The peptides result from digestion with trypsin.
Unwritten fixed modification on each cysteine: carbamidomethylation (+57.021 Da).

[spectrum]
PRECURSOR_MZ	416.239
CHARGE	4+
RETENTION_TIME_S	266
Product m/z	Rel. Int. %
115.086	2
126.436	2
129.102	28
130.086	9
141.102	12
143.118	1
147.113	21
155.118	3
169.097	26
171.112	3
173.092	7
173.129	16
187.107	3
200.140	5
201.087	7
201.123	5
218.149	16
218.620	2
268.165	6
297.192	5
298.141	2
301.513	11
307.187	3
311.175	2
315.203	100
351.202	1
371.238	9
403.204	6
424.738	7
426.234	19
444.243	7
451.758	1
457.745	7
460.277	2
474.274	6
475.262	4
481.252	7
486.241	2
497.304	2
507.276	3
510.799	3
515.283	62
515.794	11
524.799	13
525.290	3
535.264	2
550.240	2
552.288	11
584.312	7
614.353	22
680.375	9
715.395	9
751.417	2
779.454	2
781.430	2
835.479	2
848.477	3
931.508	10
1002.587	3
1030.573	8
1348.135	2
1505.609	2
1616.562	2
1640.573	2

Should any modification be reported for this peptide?
Nope.

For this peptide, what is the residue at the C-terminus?
The residue is lysine (K).

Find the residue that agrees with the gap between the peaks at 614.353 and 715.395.
The gap is 101.042, which matches threonine (T), residue mass 101.048.

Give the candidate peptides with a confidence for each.
KNTHAKPAVTVAEPAK
Match confidence: 0.99

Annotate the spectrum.
147.113 y1 +K | 218.149 y2 +A | 315.203 y3 +P | 444.243 y4 +E | 515.283 y5 +A | 614.353 y6 +V | 715.395 y7 +T | 481.252 b4 | 552.288 b5 +A | 680.375 b6 +K | 848.477 b8 +PA | 424.738 b8(2+) | 474.274 b9(2+) +V | 524.799 b10(2+) +T | 129.102 y1-18 | 130.086 y1-17 | 200.140 y2-18 | 201.123 y2-17 | 297.192 y3-18 | 426.234 y4-18 | 535.264 b5-17 | 1030.573 b10-18 | 515.794 b10-18(2+) | 141.102 int(PA-28) | 143.118 int(AV-28) | 169.097 int(PA) | 171.112 int(AV) | 173.092 int(AE-28) | 201.087 int(AE) | 268.165 int(PAV) | 298.141 int(AEP)